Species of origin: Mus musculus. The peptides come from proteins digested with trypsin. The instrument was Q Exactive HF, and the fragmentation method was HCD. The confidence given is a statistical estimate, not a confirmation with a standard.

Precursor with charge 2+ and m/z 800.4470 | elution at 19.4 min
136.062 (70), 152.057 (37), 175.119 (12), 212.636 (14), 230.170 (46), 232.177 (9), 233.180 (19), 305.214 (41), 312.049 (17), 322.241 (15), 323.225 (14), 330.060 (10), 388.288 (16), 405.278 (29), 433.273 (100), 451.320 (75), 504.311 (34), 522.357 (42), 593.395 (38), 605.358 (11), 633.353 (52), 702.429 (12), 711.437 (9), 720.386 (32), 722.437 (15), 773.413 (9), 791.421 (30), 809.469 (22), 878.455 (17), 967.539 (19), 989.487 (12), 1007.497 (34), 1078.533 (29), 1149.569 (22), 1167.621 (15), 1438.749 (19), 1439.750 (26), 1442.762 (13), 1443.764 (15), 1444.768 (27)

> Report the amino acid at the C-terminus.
K = lysine.

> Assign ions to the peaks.
451.320 y1 +K[TMTpro], 522.357 y2 +A, 593.395 y3 +A, 722.437 y4 +E, 809.469 y5 +S, 967.539 y7 +SA, 1167.621 y9 +AE, 433.273 b1 +[TMTpro]-Q, 504.311 b2 +A, 633.353 b3 +E, 720.386 b4 +S, 791.421 b5 +A, 878.455 b6 +S, 1007.497 b7 +E, 1078.533 b8 +A, 1149.569 b9 +A, 773.413 b5-H2O, 989.487 b7-H2O, 405.278 a1, 605.358 a3, 305.214 tag ion

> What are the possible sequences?
[TMTpro]-QAESASEAAK[TMTpro]
Confidence in the match: 0.99